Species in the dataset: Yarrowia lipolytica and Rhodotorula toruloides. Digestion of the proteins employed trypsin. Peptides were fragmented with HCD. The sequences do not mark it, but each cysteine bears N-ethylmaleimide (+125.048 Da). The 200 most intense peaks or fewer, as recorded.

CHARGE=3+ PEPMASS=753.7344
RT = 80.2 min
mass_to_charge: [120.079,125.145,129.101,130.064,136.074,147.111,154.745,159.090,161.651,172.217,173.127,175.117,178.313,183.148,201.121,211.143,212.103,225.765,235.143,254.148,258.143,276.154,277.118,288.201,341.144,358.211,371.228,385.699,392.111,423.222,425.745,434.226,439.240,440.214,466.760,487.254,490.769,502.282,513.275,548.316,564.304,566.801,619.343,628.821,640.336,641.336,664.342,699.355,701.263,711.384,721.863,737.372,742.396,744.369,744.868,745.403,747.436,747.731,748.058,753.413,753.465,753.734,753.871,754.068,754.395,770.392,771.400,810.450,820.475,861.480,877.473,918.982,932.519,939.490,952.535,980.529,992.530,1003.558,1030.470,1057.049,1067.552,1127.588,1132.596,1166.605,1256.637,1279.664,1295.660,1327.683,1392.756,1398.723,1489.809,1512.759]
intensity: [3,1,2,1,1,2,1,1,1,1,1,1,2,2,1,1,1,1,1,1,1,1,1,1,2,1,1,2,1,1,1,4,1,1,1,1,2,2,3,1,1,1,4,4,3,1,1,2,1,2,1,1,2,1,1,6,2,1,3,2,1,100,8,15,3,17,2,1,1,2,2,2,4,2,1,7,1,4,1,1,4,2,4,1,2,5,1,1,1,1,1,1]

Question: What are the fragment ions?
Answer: 753.73 precursor+++, 770.39 b7+, 754.07 precursor+++ isotope, 980.53 b9+, 745.40 y13++, 1279.66 y11+, 619.34 y5+, 1003.56 y9+, 434.23 b8++, 932.52 y8+, 1132.60 y10+, 628.82 b11++, 640.34 y11++, 513.28 b5+, 120.08 Imm-F, 748.06 precursor-NH3+++, 754.40 precursor+++ 2nd isotope, 861.48 y7+, 699.36 b6+, 918.98 b17++, 385.70 b7++, 1127.59 b10+, 502.28 y9++, 742.40 a7+, 747.44 y6+, 1256.64 b11+, 147.11 y1+, 183.15 internal PI-CO, 129.10 y1-H2O+, 490.77 b9++, 771.40 b7+ isotope, 1057.05 b19++, 1489.81 y13+, 564.30 b10++, 566.80 y10++, 277.12 internal FE, 487.25 internal PIFE, 1327.68 b12+, 747.73 precursor-H2O+++, 1392.76 y12+, 423.22 y3+, 992.53 b18++, 1512.76 b14+, 664.34 b12++, 952.54 a9+, 1398.72 b13+, 276.15 y2+, 258.14 y2-H2O+, 211.14 internal PI, 358.21 internal PIF, 466.76 y8++, 159.09 Imm-W

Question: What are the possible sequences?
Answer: RGALDWAPIFEAANKPVFEK [0.99]

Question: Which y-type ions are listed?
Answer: y1, y2, y3, y5, y6, y7, y8, y9, y10, y11, y12 and y13.

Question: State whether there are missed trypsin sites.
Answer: Yes, 1: after R1.

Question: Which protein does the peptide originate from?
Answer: Ketol-acid reductoisomerase, mitochondrial (Rt10032_c06g2685, A0A511KE64, Rhodotorula toruloides), residues 318 to 337 (not unique: other genes encoding it, 2).